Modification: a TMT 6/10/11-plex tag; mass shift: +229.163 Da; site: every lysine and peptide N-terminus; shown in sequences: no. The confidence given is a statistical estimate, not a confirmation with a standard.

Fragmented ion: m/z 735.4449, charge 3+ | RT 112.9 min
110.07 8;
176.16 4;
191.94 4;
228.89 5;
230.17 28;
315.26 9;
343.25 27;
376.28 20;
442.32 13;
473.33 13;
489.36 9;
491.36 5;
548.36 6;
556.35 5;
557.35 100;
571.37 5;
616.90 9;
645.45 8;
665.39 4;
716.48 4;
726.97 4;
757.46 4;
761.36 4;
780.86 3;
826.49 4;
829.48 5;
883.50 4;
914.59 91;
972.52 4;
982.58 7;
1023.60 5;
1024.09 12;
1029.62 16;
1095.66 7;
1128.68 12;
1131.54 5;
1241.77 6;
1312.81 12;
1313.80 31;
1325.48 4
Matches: {"ILDQSADKIVDTAK": "90%"}
Mods: only the fixed ones
Mass error: +4.4 ppm
Matched intensity: 22%
Bond coverage: 6 of 13
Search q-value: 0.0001
Source protein: Small ribosomal subunit protein uS10 (rpsJ, A0A0E3CQ80)
Protein's organism: Lacticaseibacillus rhamnosus
Assigned peaks: intact tag (230.17), a1 (315.26), b1 (343.25), y1 (376.28), y3 (548.36), b3 (571.37), y7^2+ (616.90), b8^2+ (665.39), b7 (972.52)
Likely also present: LVDPTAGVIK (2+), giving b2 (442.32), y2 (489.36), b3 (557.35), y4 (645.45), y5 (716.48), b6 (826.49), b7 (883.50), y7 (914.59), b8 (982.58), y8 (1029.62), b9 (1095.66), y9 (1128.68)

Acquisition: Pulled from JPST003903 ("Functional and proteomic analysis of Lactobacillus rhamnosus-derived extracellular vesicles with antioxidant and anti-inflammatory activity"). Organism(s): Lacticaseibacillus rhamnosus. Recorded for this sample: strain: BS-Pro-8 (KCTC 15876BP); material: bacterial vesicles (extracellular vesicles and cell-derived vesicles, pooled); method: TMT 6-plex, nano-LC C18, Orbitrap Exploris 480; tmt channels: extracellular vesicles and cell-derived vesicles. The peptides come from proteins digested with trypsin. Acquired with HCD fragmentation.